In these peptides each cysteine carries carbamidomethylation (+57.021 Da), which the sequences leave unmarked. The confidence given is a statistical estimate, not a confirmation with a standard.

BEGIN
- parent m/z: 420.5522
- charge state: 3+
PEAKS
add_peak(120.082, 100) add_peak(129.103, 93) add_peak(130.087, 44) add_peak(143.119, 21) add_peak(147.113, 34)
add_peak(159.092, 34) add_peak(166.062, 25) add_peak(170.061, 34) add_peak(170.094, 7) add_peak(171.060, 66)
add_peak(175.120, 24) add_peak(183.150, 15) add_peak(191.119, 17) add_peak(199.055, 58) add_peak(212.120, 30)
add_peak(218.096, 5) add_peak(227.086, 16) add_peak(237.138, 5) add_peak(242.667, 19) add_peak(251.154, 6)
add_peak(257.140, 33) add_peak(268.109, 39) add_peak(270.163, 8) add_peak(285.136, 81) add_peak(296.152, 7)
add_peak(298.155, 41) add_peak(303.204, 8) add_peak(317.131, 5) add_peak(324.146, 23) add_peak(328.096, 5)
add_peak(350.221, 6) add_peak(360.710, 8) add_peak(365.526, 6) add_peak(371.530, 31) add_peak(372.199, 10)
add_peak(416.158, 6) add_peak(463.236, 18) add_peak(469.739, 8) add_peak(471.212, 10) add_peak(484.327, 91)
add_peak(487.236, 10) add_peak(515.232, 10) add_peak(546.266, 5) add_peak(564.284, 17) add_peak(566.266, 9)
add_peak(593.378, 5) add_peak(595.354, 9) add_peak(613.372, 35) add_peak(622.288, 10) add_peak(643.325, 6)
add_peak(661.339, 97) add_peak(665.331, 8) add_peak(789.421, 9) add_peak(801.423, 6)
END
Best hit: FHWKPTCGVK
Posterior probability: 0.99
Modified residues: only the fixed ones; Formula: C59H86N16O13S; Bonds covered: 8 of 9; Neutral mass: 1258.635 Da; Residues whose order the peaks leave open: G8-V9
What each peak is: imm(F) = 120.082, y1-H2O = 129.103, y1-NH3 = 130.087, y1 = 147.113, imm(W) = 159.092, a2 = 257.140, b2 = 285.136, y3 = 303.204, internal CGV = 317.131, y9+++ = 371.530, y4 = 463.236, b3 = 471.212, internal KPTC = 487.236, internal PTCGV = 515.232, y5-H2O = 546.266, y5 = 564.284, y6-H2O = 643.325, y6 = 661.339, y7 = 789.421

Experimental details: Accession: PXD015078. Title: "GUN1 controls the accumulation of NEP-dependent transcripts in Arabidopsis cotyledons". Sample source (organism): Arabidopsis thaliana. Sample conditions: strain: Col-0; genotype: wild type; material: seedlings (cotyledons); treatment: lincomycin; time: 6 days after sowing; extract: soluble protein fraction. Protease: trypsin. MS instrument: Q Exactive.